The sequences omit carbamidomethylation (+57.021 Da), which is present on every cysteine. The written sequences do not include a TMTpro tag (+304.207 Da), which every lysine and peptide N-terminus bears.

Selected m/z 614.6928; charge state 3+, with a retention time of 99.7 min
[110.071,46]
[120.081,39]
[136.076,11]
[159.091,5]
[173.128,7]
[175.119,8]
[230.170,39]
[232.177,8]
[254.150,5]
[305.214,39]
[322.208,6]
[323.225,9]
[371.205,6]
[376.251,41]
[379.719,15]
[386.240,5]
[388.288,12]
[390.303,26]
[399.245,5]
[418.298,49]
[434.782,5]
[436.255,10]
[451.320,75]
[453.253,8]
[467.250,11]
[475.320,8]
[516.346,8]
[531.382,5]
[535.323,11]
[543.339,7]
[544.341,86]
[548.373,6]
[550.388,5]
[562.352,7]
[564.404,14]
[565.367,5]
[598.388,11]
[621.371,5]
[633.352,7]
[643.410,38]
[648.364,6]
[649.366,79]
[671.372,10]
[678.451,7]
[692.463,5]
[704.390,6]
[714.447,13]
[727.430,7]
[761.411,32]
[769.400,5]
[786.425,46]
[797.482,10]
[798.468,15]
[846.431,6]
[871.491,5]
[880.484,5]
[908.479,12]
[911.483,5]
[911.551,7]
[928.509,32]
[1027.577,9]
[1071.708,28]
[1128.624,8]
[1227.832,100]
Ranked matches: {"AEAGAGFLEQLK": "99%"}
Mods: only the fixed ones
Formula: C71[13C]14H138N16[15N]4O24
Theoretical neutral mass: 1841.0544 Da
Mass error: +1.2 ppm
Share of listed intensity explained: 23%
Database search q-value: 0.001
Organism: Mus musculus
Stretches of unproven order: E2-G4, L8-E9
Identified fragments:
m/z 451.320: y1 +K
m/z 564.404: y2 +L
m/z 692.463: y3 +Q
m/z 376.251: b1 +A
m/z 633.352: b4 +EAG
m/z 704.390: b5 +A
m/z 761.411: b6 +G
m/z 908.479: b7 +F
m/z 880.484: a7
m/z 120.081: immonium F
m/z 305.214: cleaved tag
Looks chimeric with: MVNHFIAEFK, 3+, precursor 615.35. Ions: b2 535.323, y2 598.388, b3 649.366, y3 727.430, b4 786.425, y4 798.468, y5 911.551

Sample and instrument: The sample comes from Mus musculus. Conditions of this sample: material: chondrocytes; extract: total protein (unenriched); fraction: 06. Enzymatic digestion was performed using trypsin. Mass spectrometer: Orbitrap Fusion Lumos.